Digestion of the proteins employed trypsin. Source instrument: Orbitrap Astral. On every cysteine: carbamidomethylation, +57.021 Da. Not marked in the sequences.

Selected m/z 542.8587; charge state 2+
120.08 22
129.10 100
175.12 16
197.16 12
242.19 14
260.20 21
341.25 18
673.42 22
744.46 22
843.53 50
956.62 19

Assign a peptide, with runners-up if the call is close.
KLVASVAGVLK
Certainty: very high, 99%

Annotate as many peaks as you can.
260.20 y2; 673.42 y7; 744.46 y8; 843.53 y9; 956.62 y10; 242.19 b2; 341.25 b3; 129.10 y1-H2O

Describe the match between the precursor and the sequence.
Theoretical m/z = 542.8581, thus error = +1.2 ppm.

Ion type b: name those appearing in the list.
b2 and b3.

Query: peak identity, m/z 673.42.
The peak at m/z 673.42 belongs to y7, i.e. the last 7 residues (SVAGVLK), charge 1+.